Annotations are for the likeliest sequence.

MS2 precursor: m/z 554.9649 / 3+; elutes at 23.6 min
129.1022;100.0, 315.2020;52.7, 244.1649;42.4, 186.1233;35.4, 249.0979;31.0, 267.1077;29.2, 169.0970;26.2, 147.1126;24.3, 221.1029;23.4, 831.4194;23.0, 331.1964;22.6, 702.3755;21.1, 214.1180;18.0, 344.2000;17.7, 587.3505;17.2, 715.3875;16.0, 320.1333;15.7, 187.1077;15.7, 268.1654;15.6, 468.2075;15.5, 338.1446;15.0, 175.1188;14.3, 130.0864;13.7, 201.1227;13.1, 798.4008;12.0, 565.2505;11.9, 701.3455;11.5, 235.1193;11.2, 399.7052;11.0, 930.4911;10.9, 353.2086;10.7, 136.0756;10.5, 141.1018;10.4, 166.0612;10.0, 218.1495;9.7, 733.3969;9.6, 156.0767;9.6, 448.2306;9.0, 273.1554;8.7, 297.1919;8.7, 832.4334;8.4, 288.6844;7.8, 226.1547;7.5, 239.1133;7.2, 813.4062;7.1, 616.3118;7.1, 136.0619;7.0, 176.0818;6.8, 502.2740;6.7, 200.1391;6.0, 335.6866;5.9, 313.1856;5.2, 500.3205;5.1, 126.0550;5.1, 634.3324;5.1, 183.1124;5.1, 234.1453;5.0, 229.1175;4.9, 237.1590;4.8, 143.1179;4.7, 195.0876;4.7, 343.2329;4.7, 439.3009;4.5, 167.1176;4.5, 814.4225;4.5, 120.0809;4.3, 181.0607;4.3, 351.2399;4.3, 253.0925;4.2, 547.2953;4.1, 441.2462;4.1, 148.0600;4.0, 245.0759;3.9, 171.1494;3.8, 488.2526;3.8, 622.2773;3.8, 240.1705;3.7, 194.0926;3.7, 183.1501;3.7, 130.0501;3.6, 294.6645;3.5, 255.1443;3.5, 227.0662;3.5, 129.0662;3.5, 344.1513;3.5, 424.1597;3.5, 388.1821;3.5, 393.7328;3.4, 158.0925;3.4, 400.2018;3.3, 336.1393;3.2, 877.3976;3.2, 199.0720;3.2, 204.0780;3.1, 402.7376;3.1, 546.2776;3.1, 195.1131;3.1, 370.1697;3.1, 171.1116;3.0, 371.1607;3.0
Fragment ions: y1-H2O = 129.1022 | y1-NH3 = 130.0864 | y1 = 147.1126 | y2-H2O = 200.1391 | y2-NH3 = 201.1227 | y2 = 218.1495 | a2 = 239.1133 | b2-H2O = 249.0979 | internal SGK-H2O = 255.1443 | b2 = 267.1077 | internal PAV = 268.1654 | internal SGK = 273.1554 | y3-H2O = 297.1919 | y3 = 315.2020 | b3-H2O = 320.1333 | b3 = 338.1446 | internal DSGK = 388.1821 | b4-H2O = 448.2306 | y5 = 500.3205 | y6 = 587.3505 | b6-H2O = 616.3118 | b6 = 634.3324 | y7 = 702.3755 | b7-H2O = 715.3875 | b7 = 733.3969 | y8-H2O = 813.4062 | y8 = 831.4194 | y9 = 930.4911
Suggested sequence: EHAKPAVVEDSGKPAK
Estimated confidence: high, 99%
Modifications: none | Calculated mass: 1661.8737 Da | Mass error: -0.5 ppm | Share of listed intensity explained: 46% | Cleavages seen: 11 of 15 | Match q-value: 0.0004 | Observed mass: 1661.873 Da | Peptide ends: one end was not made by the enzyme

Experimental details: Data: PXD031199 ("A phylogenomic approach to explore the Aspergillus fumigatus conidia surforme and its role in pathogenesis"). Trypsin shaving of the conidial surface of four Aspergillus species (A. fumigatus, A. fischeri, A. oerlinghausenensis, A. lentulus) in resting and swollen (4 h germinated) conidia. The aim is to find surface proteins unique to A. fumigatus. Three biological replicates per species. Digestion enzyme: trypsin. For these measurements the instrument was Q Exactive HF.